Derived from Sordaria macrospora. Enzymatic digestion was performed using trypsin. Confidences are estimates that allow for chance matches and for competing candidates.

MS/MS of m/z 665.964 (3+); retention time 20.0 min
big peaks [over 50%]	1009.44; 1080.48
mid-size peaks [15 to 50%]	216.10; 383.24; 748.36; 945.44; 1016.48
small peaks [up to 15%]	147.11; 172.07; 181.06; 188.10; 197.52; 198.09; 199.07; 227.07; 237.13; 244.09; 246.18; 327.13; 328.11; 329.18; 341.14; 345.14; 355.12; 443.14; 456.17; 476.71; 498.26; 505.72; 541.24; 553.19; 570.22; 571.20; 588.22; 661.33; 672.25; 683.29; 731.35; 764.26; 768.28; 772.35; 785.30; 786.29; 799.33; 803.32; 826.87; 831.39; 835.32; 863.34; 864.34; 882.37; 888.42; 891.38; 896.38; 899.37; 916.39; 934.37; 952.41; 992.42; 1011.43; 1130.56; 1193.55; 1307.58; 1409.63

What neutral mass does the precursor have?
Computed: 1994.870 Da. Method: (m/z − 1.00728) × 3.

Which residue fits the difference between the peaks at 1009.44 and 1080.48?
The interval measures 71.04 and matches alanine (A), residue mass 71.04.

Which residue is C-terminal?
That is lysine (K).

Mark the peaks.
188.10 -> a2; 198.09 -> b2-18; 199.07 -> b2-17; 216.10 -> b2; 237.13 -> HV internal; 244.09 -> NE internal; 246.18 -> y2; 327.13 -> b3-18; 328.11 -> b3-17; 329.18 -> TNL internal; 345.14 -> b3; 383.24 -> y3; 443.14 -> b4-17; 476.71 -> y8(2+); 498.26 -> y4; 570.22 -> b5-18; 571.20 -> b5-17; 588.22 -> b5; 661.33 -> y5; 672.25 -> b6-17; 748.36 -> y6; 785.30 -> b7-18; 786.29 -> b7-17; 803.32 -> b7; 831.39 -> y7-64; 882.37 -> y16-17(2+); 888.42 -> y8-64; 899.37 -> b8-17; 916.39 -> b8; 945.44 -> y9-64; 952.41 -> y8; 992.42 -> y9-17; 1009.44 -> y9; 1016.48 -> y10-64; 1080.48 -> y10; 1193.55 -> y11; 1307.58 -> y12

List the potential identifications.
#1 TNEDQTNLAGGM(ox)SYDHVK (confident, 99%)